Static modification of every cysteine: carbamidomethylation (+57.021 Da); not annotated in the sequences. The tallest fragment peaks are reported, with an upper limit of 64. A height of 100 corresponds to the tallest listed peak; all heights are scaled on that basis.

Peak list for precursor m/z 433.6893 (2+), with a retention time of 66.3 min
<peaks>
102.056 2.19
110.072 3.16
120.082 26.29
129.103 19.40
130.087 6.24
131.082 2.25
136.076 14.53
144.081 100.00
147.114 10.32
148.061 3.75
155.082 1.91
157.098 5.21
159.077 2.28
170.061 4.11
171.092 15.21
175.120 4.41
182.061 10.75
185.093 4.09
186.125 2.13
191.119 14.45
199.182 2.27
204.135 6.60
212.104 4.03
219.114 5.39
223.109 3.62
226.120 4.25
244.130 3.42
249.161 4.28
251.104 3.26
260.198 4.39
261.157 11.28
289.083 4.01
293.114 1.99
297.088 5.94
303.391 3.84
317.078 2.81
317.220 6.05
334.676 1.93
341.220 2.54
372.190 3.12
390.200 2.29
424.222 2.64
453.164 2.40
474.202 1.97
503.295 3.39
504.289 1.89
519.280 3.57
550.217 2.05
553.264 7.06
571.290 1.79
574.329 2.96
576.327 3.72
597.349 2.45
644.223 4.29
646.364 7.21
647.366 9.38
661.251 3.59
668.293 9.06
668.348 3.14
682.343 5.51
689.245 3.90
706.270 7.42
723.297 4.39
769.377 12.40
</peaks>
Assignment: KDCDSGGK, 0.35
Identified fragments:
y1 +K: 147.114
y2 +G: 204.135
y3 +G: 261.157
b2 +KD: 244.130
y1-H2O: 129.103
y1-NH3: 130.087
y2-H2O: 186.125
y5-H2O^2: 223.109
b2-H2O: 226.120

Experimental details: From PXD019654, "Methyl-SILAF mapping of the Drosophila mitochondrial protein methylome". Sample: Drosophila melanogaster. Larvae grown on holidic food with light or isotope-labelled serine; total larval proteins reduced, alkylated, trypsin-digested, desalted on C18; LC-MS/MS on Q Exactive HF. Digested with trypsin. Spectra were acquired by HCD fragmentation.